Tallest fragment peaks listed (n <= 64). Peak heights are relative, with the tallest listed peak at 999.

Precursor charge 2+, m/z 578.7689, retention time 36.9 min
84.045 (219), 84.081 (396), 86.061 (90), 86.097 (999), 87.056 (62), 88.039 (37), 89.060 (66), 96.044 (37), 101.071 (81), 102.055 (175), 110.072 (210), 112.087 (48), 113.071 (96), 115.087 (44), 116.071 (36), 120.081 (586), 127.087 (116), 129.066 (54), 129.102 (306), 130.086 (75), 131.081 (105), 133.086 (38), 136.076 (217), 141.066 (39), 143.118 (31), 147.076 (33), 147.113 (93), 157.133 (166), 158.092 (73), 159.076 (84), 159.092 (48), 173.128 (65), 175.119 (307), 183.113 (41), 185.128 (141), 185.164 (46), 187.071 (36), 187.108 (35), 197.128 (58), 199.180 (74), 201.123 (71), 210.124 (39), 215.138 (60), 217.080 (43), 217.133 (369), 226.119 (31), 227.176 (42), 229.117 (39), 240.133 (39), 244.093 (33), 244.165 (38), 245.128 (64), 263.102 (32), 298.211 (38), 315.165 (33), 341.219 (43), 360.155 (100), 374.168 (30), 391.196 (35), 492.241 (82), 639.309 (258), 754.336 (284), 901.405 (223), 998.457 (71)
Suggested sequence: GTPFDFTSER (99%)
Modifications: none
Chemical formula: C51H73N13O18
Mass error: +3.1 ppm
Intensity explained: 36%
Cleavages seen: 7 of 9
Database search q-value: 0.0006
Order taken from the database: G1-T2, S8-E9
Explained peaks:
84.045 219 imm. E-H2O
84.081 396 n/a
86.061 90 n/a
86.097 999 n/a
87.056 62 n/a
88.039 37 imm. D
89.060 66 n/a
96.044 37 n/a
101.071 81 n/a
102.055 175 imm. E
110.072 210 n/a
112.087 48 imm. R-NH3
113.071 96 n/a
115.087 44 n/a
116.071 36 n/a
120.081 586 imm. F
127.087 116 n/a
129.066 54 n/a
129.102 306 n/a
130.086 75 n/a
131.081 105 a2
133.086 38 n/a
136.076 217 n/a
141.066 39 b2-H2O
143.118 31 n/a
147.076 33 n/a
147.113 93 n/a
157.133 166 n/a
158.092 73 y1-NH3
159.076 84 b2
159.092 48 n/a
173.128 65 n/a
175.119 307 y1
183.113 41 n/a
185.128 141 n/a
185.164 46 n/a
187.071 36 n/a
187.108 35 n/a
197.128 58 n/a
199.180 74 n/a
201.123 71 n/a
210.124 39 n/a
215.138 60 n/a
217.080 43 n/a
217.133 369 n/a
226.119 31 n/a
227.176 42 n/a
229.117 39 n/a
240.133 39 n/a
244.093 33 n/a
244.165 38 n/a
245.128 64 n/a
263.102 32 n/a
298.211 38 n/a
315.165 33 n/a
341.219 43 n/a
360.155 100 internal PFD
374.168 30 y3-NH3
391.196 35 y3
492.241 82 y4
639.309 258 y5
754.336 284 y6
901.405 223 y7
998.457 71 y8

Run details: Protease for the digest: trypsin. The spectra were recorded with HCD fragmentation.